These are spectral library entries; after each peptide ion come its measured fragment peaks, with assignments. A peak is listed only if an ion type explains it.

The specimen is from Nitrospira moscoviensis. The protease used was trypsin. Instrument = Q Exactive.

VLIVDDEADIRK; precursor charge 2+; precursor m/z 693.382
1. (129.1019; 11) (y1-H2O)
2. (185.1636; 76) (a2)
3. (213.1584; 100) (b2)
4. (326.2412; 18) (b3)
5. (416.2951; 37) (y3)
6. (530.7656; 11) (y9++)
7. (531.3255; 10) (y4)
8. (731.4058; 8) (y6)
9. (846.4219; 15) (y7)
10. (961.4520; 42) (y8)
11. (1060.5273; 40) (y9)
12. (1173.5846; 18) (y10)
Reliability: very high

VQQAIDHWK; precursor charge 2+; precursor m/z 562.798
1. (84.0454; 15) (immonium Q-NH3)
2. (84.0816; 74) (immonium K-NH3)
3. (86.0972; 77) (immonium L/I)
4. (101.0719; 15) (immonium Q)
5. (110.0719; 68) (immonium H)
6. (129.1027; 100) (y1-H2O)
7. (130.0866; 23) (y1-NH3)
8. (147.1131; 33) (y1)
9. (159.0919; 10) (immonium W)
10. (200.1402; 9) (a2)
11. (211.1084; 10) (b2-NH3)
12. (228.1350; 18) (b2)
13. (333.1931; 9) (y2)
14. (470.2505; 10) (y3)
15. (880.4340; 8) (y7-NH3)
Reliability: very high